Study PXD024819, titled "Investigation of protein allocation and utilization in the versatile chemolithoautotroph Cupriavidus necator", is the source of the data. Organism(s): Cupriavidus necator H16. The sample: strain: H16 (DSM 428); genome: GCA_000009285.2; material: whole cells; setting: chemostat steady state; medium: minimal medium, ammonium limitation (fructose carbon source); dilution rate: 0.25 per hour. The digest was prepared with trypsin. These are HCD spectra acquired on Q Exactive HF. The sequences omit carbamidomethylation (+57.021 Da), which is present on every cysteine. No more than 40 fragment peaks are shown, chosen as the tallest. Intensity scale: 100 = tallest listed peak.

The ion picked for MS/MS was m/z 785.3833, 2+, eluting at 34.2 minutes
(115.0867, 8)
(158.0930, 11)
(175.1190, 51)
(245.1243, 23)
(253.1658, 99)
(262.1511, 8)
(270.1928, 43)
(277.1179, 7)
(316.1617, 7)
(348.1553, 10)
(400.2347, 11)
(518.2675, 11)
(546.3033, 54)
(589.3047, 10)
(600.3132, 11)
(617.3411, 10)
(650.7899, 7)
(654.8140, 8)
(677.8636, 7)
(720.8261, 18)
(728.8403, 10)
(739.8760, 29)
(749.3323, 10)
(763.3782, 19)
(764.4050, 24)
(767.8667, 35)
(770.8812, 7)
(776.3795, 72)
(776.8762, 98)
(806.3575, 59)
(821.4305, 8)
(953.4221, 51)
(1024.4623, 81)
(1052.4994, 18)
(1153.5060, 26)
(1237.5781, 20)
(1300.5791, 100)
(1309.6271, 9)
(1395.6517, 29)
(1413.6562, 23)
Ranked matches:
- LRFEAFGCAGQASR (almost certain)
Mods: only the fixed ones
Intensity explained: 86%
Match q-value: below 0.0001
Protein's organism: Cupriavidus necator
Precursor neutral mass: 1568.752 Da
Residues the ladder does not order: G10-Q11
Ions assigned: 1300.5791 y12, 253.1658 b2-NH3, 776.8762 precursor-NH3++, 1024.4623 y10, 776.3795 precursor-H2O++, 806.3575 y8, 546.3033 b4, 175.1190 y1, 953.4221 y9, 270.1928 b2, 1395.6517 b13, 1153.5060 y11, 764.4050 b6, 245.1243 y2-NH3, 1237.5781 b11, 1052.4994 b9, 600.3132 b5-NH3, 158.0930 y1-NH3, 400.2347 b3-NH3, 518.2675 y5, 617.3411 b5, 348.1553 int FEA, 589.3047 y6, 728.8403 y13++, 749.3323 y7, 262.1511 y2, 821.4305 b7, 654.8140 b12++, 316.1617 y3-NH3, 277.1179 int FE, 650.7899 y12++